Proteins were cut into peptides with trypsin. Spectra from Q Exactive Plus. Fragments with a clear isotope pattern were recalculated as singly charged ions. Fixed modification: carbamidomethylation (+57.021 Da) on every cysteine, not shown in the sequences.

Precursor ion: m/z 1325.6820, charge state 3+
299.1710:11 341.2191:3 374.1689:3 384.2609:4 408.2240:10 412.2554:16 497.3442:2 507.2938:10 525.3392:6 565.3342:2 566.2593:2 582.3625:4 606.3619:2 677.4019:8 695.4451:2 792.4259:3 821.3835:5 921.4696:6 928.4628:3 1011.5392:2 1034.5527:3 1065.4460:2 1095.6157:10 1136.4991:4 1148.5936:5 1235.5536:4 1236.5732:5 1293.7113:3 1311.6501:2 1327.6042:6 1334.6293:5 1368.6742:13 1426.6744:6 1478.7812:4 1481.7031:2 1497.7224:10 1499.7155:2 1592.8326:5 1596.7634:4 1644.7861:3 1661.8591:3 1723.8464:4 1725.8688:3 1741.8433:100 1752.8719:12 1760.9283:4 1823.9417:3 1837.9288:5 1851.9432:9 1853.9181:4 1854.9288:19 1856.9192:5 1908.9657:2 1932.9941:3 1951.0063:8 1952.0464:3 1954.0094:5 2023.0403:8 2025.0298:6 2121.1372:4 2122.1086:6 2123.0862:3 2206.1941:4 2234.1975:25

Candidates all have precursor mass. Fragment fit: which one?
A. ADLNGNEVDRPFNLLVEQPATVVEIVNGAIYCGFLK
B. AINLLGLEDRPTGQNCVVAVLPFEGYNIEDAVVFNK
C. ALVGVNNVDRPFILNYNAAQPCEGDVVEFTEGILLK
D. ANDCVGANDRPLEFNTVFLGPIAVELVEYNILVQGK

B = AINLLGLEDRPTGQNCVVAVLPFEGYNIEDAVVFNK. b and y ions matched to peaks: 2 for A, 30 for B, 1 for C and 0 for D.

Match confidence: 0.99
Fragment annotation: 408.2240 -> y3, 507.2938 -> y4, 606.3619 -> y5, 677.4019 -> y6, 792.4259 -> y7, 921.4696 -> y8, 1034.5527 -> y9, 1148.5936 -> y10, 1311.6501 -> y11, 1368.6742 -> y12, 1497.7224 -> y13, 1644.7861 -> y14, 1741.8433 -> y15, 1854.9288 -> y16, 1954.0094 -> y17, 2025.0298 -> y18, 1725.8688 -> y31^2, 299.1710 -> b3, 412.2554 -> b4, 525.3392 -> b5, 582.3625 -> b6, 695.4451 -> b7, 1095.6157 -> b10, 1293.7113 -> b12, 1478.7812 -> b14, 1592.8326 -> b15, 1752.8719 -> b16, 1851.9432 -> b17, 1951.0063 -> b18, 2234.1975 -> b21, 1723.8464 -> y15-H2O, 565.3342 -> b6-NH3, 1932.9941 -> b18-H2O, 384.2609 -> a4, 497.3442 -> a5, 1823.9417 -> a17, 2206.1941 -> a21, 341.2191 -> internal-INL, 374.1689 -> internal-PFE